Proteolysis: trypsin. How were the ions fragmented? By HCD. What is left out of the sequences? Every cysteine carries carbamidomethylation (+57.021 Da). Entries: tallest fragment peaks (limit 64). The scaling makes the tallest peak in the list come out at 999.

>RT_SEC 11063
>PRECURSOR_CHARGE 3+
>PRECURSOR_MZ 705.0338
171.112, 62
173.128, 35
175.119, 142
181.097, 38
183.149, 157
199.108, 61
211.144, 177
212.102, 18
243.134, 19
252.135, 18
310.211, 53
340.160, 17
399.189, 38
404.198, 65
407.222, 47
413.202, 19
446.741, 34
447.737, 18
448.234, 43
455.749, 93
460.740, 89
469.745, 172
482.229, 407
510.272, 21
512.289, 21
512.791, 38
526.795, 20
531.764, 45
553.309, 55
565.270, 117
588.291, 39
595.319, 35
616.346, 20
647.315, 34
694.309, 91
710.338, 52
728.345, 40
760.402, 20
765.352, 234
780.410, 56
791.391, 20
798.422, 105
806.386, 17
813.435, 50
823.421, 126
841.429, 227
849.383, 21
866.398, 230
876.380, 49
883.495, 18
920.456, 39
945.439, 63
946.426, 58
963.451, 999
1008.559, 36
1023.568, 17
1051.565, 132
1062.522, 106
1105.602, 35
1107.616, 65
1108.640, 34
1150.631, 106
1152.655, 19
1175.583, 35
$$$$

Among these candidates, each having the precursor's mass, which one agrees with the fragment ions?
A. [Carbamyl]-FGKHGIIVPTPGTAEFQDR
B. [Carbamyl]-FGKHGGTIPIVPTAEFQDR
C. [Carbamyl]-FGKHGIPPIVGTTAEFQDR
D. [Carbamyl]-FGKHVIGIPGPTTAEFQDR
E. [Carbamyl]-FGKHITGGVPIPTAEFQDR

[Carbamyl]-FGKHGGTIPIVPTAEFQDR, candidate B. The counts of b and y ions that match are 5 for A, 14 for B, 6 for C, 5 for D and 9 for E.

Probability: 0.99
Peak identities: y8 = 963.451; y8 2+ = 482.229; y6 = 765.352; y7 = 866.398; b8 = 841.429; IP internal = 211.144; b9 2+ = 469.745; IP-CO internal = 183.149; y1 = 175.119; b10 = 1051.565; b8-H2O = 823.421; y4 = 565.270; b11 = 1150.631; y9 = 1062.522; y5 = 694.309; b9-H2O 2+ = 460.740; y8-H2O = 945.439; PT-CO internal = 171.112; PT internal = 199.108; y8-NH3 = 946.426; PIV internal = 310.211; b7-H2O = 710.338; a8 = 813.435; y9 2+ = 531.764; b7 = 728.345; PTAE internal = 399.189; PT-H2O internal = 181.097; a10 = 1023.568